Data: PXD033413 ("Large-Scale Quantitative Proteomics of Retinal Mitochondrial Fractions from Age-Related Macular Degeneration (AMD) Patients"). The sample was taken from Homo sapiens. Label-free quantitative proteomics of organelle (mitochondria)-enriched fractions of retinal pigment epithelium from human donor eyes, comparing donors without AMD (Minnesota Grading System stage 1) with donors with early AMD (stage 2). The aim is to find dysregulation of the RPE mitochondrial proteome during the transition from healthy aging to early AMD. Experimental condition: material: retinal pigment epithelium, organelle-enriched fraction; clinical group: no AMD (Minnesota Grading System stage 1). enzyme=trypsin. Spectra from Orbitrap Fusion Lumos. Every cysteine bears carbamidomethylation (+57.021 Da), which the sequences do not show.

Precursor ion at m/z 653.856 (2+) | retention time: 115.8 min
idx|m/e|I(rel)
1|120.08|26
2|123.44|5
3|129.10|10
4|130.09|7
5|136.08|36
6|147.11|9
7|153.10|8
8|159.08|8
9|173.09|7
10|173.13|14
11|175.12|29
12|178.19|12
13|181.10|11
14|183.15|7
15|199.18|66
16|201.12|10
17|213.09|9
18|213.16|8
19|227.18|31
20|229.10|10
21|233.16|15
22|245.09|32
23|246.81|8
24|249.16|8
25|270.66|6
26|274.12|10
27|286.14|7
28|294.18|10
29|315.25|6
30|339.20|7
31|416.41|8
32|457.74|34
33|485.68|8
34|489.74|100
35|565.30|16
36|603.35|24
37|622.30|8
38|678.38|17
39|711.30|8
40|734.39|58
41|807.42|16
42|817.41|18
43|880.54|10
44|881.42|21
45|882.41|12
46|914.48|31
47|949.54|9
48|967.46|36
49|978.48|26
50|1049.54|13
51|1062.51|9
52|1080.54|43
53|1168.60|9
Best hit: IIICEIGDVFK
Reliability: 99%
Also possible: n/a
Mods: only the fixed ones
Elemental formula: C60H99N13O17S
Monoisotopic mass: 1305.7003 Da
Intensity explained: 34%
Bonds covered: 8 of 10
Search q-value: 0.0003
Protein: Sorting and assembly machinery component 50 homolog (SAMM50, Q9Y512)
Location: 62-72
Protein's organism: Homo sapiens
Neutral mass: 1305.697 Da
Cleavage: one end was not made by the enzyme
Order not shown by the fragments: G7-D8
Labelled peaks:
- 147.11: y1
- 294.18: y2
- 565.30: y5
- 678.38: y6
- 807.42: y7
- 967.46: y8
- 1080.54: y9
- 227.18: b2
- 914.48: b8
- 129.10: y1-H2O
- 130.09: y1-NH3
- 199.18: a2
- 286.14: internal IGD
- 120.08: imm. F